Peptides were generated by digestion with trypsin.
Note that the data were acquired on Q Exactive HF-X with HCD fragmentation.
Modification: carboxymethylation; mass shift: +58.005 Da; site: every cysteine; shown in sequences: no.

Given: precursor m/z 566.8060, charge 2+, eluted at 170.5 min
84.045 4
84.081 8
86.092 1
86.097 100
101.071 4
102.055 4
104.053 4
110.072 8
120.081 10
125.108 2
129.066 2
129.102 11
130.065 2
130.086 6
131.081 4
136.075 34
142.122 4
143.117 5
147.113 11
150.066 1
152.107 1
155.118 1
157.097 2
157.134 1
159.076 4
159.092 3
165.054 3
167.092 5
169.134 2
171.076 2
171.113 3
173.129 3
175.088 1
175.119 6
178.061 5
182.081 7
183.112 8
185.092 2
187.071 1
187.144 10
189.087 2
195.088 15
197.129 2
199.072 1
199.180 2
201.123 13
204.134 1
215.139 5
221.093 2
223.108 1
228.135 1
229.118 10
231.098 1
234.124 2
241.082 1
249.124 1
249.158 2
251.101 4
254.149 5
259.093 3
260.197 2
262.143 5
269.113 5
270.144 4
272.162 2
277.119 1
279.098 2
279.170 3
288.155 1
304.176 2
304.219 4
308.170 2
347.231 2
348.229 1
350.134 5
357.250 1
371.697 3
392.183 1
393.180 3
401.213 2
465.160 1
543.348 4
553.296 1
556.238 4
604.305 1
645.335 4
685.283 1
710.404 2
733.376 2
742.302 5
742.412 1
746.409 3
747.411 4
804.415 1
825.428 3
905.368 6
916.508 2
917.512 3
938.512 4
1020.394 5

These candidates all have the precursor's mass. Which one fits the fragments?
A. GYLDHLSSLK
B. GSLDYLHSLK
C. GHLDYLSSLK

C, GHLDYLSSLK.

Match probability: 0.99
Assigned peaks: [(84.081, "imm(K-NH3)"), (86.097, "imm(L/I)"), (110.072, "imm(H)"), (129.102, "y1-H2O"), (130.086, "y1-NH3"), (136.075, "imm(Y)"), (147.113, "y1"), (167.092, "a2"), (173.129, "int LS-CO"), (183.112, "int LS-H2O"), (195.088, "b2"), (201.123, "int LS"), (251.101, "int DY-CO"), (260.197, "y2"), (270.144, "int LSS-H2O"), (279.098, "int DY"), (288.155, "int LSS"), (308.170, "b3"), (347.231, "y3"), (710.404, "y6"), (825.428, "y7"), (938.512, "y8")]
Likely interfering peptide: IDYGEYMDK/2 at m/z 567.24, with b2 229.118, b3 392.183, y3 393.180, y4 556.238, y5 685.283, y6 742.302, y7 905.368, y8 1020.394